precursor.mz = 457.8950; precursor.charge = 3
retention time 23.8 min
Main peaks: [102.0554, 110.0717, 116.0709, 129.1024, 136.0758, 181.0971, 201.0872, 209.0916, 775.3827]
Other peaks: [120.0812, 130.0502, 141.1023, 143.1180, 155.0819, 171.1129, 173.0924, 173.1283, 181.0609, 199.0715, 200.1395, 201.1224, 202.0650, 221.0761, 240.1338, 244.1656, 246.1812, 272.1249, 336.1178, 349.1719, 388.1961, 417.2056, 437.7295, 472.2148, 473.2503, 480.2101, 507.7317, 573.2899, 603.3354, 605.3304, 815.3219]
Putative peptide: EPAEAVGDWRKN (90%)
Modifications: none
Chemical formula: C59H90N18O20
Calculated mass: 1370.6579 Da
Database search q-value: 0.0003
Protein: Troponin I (B9VJM2)
Residues the ladder does not order: E1-P2, A3-E4, G7-D8, W9-N12
Fragment ions:
209.0916 b2-H2O
102.0554 a1
775.3827 y6
603.3354 y4
437.7295 y7++
388.1961 y6++
473.2503 y8++
480.2101 b5-H2O
573.2899 y10++

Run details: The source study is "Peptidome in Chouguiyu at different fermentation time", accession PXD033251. The sample under study is from Siniperca chuatsi. Fish homogenised in 0.01 M HCl, ethanol precipitation of protein, desalting, lyophilisation, Oasis HLB and MCX cleanup; Easy-nLC 1200 C18 90 min gradient, Q Exactive HF-X positive mode, m/z 350-1500, data-dependent top-20 MS/MS. The sample: material: fermented fish (Chouguiyu); treatment: spontaneous fermentation; time: 8 days fermentation; extract: peptide extract (0.01 M HCl, ethanol deproteinised). Which protease was used? None; the peptides were measured undigested. Frag. method: HCD.